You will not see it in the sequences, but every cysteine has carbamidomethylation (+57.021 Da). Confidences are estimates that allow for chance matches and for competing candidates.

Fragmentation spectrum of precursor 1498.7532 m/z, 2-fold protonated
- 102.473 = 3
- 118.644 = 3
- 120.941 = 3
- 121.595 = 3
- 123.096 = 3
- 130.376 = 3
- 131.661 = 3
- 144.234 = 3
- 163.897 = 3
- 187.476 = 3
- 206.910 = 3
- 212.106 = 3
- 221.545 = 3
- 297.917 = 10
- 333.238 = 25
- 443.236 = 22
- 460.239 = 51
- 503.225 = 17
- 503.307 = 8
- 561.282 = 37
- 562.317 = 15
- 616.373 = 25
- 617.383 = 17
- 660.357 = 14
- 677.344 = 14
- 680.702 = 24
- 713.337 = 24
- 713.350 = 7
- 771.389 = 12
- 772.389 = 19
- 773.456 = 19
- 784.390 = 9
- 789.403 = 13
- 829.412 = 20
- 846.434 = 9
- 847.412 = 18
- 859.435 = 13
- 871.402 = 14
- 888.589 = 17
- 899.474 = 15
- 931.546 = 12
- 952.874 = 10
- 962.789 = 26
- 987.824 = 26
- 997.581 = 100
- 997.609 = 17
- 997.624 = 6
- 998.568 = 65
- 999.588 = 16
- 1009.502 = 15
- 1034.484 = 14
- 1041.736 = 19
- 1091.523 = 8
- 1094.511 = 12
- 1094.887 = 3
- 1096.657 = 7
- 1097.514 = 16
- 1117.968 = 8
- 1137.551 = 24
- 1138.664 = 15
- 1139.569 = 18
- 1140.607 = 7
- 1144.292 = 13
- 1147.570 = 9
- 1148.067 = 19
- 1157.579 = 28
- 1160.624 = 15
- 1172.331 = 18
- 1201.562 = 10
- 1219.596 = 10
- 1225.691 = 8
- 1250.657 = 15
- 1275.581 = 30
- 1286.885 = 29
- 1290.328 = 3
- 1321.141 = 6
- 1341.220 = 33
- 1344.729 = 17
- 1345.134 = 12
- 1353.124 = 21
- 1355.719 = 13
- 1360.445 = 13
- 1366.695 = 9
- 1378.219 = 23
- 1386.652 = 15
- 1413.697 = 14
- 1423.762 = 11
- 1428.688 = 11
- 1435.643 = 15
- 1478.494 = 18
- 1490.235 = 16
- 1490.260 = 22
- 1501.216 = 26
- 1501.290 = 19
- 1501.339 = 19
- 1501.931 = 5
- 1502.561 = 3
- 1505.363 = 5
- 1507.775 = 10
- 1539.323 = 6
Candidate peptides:
  LELSQFAGYQLYDNEEVPGGGIITGIGR (75%)
Measured neutral mass: 2995.492 Da
Assignments:
616.373 → y(6)
771.389 → b(7)-H2O
772.389 → b(7)-NH3
789.403 → b(7)
829.412 → b(8)-NH3
846.434 → b(8)
997.581 → y(11)
1009.502 → b(9)
1096.657 → y(12)
1137.551 → b(10)
1225.691 → y(13)
1250.657 → b(11)
1321.141 → y(25) 2+
1413.697 → b(12)
1490.235 → parent-NH3 2+

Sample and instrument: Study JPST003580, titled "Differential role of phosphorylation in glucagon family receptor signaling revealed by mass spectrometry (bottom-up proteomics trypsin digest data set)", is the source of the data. The sample material stems from Homo sapiens. Recorded for this sample: strain: FreeStyle 293-F; material: cells; treatment: biotinylated GCGR agonist; dose: 1 µM; time: 10 min. Enzyme used for proteolysis: trypsin.